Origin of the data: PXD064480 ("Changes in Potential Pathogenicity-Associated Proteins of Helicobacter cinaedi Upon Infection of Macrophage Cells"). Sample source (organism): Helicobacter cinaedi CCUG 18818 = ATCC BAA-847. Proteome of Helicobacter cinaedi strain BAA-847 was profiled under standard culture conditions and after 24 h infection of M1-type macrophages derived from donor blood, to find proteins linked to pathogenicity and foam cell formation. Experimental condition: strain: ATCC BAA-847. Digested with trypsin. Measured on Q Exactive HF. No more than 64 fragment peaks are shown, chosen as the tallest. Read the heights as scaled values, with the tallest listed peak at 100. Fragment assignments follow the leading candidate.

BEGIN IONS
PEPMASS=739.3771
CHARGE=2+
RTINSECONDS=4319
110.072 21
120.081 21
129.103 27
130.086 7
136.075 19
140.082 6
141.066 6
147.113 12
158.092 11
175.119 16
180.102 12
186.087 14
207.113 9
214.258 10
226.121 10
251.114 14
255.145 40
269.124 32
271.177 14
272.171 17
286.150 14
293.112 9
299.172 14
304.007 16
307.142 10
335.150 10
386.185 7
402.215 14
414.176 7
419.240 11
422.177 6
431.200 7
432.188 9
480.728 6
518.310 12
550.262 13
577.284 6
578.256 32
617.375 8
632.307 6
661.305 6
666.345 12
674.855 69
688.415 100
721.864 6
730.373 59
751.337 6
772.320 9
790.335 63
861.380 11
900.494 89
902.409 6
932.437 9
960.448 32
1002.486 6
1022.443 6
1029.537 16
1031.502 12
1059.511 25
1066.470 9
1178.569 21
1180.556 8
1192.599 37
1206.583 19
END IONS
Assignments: [(175.119, "y1"), (272.171, "y2"), (419.240, "y3"), (518.310, "y4"), (617.375, "y5"), (688.415, "y6"), (900.494, "y8"), (1029.537, "y9"), (1192.599, "y10"), (674.855, "y11²⁺"), (286.150, "b2"), (578.256, "b4"), (790.335, "b6"), (861.380, "b7"), (960.448, "b8"), (480.728, "b8²⁺"), (1059.511, "b9"), (1206.583, "b10"), (158.092, "y1-NH3"), (255.145, "y2-NH3"), (402.215, "y3-NH3"), (666.345, "y11-NH3²⁺"), (269.124, "b2-NH3"), (431.200, "b3-H2O"), (432.188, "b3-NH3"), (772.320, "b6-H2O"), (550.262, "a4"), (730.373, "parent-H2O²⁺"), (293.112, "internal YE"), (120.081, "Imm-F"), (136.075, "Imm-Y")]
Proposed peptide: ERYEPDAVVFPR
P(correct): 0.99
Other contenders: nothing close
PTMs: none; Calculated mass: 1476.7361 Da; Intensity explained: 71%; Bonds covered: 10 of 11; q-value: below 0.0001; Protein: Glycolate oxidase (glcD, A0AAI8MPB1); Organism: Helicobacter cinaedi; Precursor neutral mass: 1476.740 Da; Order not shown by the fragments: P5-D6